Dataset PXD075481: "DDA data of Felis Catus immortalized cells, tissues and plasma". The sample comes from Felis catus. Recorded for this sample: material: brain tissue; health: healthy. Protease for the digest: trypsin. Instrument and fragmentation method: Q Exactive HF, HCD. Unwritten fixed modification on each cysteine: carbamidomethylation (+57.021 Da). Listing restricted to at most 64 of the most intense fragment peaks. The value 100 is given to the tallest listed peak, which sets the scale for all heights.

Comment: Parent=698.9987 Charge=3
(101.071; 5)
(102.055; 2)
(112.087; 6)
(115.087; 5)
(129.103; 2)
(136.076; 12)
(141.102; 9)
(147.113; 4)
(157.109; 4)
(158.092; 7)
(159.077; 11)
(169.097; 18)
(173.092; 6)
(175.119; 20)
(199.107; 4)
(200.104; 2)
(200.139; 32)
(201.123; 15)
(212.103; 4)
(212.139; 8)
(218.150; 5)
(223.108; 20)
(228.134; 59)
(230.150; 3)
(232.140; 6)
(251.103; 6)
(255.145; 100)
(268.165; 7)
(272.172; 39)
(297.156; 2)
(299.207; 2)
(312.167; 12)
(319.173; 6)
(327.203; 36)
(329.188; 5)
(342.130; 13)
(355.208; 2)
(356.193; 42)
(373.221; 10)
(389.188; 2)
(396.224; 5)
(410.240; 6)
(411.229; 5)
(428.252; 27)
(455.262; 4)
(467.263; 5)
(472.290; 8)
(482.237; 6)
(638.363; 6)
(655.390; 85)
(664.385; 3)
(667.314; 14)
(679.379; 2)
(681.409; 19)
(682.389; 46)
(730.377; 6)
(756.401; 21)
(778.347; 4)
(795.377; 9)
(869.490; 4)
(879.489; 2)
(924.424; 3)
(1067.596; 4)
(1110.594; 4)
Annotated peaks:
  175.119 y1
  223.108 a2
  667.314 y6
  136.076 immonium Y
  795.377 y7
  158.092 y1-NH3
  112.087 immonium R-NH3
  251.103 b2
  482.237 y4
  319.173 y3
  101.071 immonium Q
  157.109 y1-H2O
  778.347 y7-NH3
  924.424 y8
  102.055 immonium E
  389.188 y7-H2O^2
Sequences that fit:
1) SYPAVQAPEDLEQGQYGSR [90%]
Modified residues: none
Formula: C90H135N25O33
Calculated monoisotopic mass: 2093.9654 Da
Measured neutral mass: 2093.974 Da